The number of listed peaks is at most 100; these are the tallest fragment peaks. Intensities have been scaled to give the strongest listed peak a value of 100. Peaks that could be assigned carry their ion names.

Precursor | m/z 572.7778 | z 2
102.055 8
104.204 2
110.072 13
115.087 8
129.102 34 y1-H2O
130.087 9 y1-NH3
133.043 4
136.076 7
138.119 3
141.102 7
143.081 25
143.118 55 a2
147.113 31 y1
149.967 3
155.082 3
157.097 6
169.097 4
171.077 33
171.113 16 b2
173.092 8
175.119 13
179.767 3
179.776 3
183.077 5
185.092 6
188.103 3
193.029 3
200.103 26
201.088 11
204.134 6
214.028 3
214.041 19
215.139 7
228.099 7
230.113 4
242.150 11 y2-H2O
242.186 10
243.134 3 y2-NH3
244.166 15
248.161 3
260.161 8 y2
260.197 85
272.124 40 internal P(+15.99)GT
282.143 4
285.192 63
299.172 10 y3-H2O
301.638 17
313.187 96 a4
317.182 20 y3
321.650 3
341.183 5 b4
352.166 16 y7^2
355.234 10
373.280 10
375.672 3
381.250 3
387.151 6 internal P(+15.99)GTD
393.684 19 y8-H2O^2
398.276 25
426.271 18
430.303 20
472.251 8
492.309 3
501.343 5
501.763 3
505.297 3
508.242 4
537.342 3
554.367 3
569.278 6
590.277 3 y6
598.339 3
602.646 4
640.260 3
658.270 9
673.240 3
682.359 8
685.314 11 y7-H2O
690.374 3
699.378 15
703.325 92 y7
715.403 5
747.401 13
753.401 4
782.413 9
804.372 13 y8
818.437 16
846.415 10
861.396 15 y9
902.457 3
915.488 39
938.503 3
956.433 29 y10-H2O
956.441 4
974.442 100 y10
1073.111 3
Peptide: GLP(+15.99)GTP(+15.99)GTDGP(+15.99)K (confidence 0.75)
Neutral mass: 1143.541 Da

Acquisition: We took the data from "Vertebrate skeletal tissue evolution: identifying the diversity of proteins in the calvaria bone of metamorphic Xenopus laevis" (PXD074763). Material from Xenopus laevis was analysed. Digestion was done with trypsin. Instrument used: Q Exactive HF-X. Where isotope peaks gave a fragment's charge, it was converted to its singly charged m/z.